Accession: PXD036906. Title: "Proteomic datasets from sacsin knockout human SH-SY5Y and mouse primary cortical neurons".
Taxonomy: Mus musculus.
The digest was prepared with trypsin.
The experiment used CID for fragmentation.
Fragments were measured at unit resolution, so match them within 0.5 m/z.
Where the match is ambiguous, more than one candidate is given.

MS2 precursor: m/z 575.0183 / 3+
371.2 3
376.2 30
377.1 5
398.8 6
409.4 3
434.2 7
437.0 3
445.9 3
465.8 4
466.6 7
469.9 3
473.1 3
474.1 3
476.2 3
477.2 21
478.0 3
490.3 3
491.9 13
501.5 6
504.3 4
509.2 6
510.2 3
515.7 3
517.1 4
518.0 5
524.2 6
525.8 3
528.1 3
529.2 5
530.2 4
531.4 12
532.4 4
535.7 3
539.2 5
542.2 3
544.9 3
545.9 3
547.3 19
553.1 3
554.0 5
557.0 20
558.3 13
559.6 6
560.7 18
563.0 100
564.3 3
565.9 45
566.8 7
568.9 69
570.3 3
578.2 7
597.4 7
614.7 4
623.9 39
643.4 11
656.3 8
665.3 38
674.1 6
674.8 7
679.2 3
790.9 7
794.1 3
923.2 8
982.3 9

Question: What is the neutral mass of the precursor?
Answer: 1722.033 Da, the result of (m/z minus 1.00728) times 3.

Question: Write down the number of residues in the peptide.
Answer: Residues: 11.

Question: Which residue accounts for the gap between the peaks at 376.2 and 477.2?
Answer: They sit 101.0 apart, and that matches threonine (T) (residue mass 101.0).

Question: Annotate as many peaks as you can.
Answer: 376.2 = y(1) +K(tmt), 477.2 = y(2) +T, 578.2 = y(3) +T, 570.3 = b(3) +(tmt)-LLN, 982.3 = b(7), 491.9 = b(7)^2+, 623.9 = b(9)^2+ +YT, 665.3 = b(10)-H2O^2+ or b(4)-H2O, 568.9 = prec-H2O^3+, 377.1 = y(1) M+1, 478.0 = y(2) M+1

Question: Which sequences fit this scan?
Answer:
* (tmt)-LLNILADYTTK(tmt) (0.99)

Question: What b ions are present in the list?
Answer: b3, b7 and b9.

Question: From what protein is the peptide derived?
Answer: DENN domain-containing protein 1A (Dennd1a, Q8K382), residues 112 to 122 (not unique: other genes encoding it, 1).

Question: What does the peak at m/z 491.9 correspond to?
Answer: The signal at m/z 491.9 corresponds to b(7)^2+, namely the first 7 residues (LLNILAD), charge 2+.

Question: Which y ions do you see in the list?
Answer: y1, y2 and y3.